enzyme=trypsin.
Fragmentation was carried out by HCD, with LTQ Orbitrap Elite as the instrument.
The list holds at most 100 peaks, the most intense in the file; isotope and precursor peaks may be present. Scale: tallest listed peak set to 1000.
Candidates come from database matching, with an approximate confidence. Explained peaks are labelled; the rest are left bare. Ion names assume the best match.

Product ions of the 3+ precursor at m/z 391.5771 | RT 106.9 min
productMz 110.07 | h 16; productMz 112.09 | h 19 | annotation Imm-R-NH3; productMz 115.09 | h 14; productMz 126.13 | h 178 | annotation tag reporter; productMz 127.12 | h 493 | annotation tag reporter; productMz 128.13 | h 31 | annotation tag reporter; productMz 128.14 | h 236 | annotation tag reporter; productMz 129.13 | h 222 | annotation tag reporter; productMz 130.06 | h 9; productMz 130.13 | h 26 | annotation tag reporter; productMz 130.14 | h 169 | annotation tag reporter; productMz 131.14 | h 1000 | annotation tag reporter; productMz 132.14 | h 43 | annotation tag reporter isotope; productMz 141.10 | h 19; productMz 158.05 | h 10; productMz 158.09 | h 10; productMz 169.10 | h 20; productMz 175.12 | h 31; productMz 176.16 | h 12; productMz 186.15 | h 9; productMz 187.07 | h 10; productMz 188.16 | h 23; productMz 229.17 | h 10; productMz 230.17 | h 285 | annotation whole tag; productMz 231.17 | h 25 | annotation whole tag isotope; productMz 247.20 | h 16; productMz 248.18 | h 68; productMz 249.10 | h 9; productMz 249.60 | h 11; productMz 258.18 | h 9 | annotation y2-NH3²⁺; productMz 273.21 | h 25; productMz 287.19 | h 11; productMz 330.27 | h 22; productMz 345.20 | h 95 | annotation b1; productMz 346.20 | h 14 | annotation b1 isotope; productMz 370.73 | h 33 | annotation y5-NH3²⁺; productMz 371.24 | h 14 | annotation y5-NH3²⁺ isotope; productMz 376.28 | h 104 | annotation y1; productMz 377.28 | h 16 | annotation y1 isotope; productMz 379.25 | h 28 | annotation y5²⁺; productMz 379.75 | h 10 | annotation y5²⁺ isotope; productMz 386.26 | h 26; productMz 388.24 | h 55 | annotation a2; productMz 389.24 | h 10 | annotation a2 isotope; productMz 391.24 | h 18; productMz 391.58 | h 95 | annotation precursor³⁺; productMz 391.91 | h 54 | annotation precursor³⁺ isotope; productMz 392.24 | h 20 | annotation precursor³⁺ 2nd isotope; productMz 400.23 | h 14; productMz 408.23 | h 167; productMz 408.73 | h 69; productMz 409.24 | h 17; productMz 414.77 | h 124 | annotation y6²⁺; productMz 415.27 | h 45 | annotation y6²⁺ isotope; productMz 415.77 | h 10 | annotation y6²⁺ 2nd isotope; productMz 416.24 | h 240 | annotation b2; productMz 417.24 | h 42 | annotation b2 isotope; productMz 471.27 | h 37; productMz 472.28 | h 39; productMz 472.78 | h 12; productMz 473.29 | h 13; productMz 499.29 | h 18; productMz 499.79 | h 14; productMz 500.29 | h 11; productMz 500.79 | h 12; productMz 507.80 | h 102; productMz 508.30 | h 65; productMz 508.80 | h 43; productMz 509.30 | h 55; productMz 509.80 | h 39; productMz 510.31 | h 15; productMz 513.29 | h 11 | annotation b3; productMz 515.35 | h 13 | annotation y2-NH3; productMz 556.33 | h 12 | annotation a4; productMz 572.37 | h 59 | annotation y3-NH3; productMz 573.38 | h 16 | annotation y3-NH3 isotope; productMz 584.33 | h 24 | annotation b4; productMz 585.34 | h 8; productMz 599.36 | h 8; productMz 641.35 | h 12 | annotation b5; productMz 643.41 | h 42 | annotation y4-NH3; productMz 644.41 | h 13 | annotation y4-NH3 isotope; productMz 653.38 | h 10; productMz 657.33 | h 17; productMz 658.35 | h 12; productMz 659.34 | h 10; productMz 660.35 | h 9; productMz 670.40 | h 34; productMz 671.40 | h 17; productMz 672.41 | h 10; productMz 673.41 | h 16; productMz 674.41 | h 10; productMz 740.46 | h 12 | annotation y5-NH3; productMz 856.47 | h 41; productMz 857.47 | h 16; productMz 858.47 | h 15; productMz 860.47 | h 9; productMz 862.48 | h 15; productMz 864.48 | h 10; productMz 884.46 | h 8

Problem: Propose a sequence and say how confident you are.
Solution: (tmt)-DAPAGRK(tmt)
Probability correct: 99%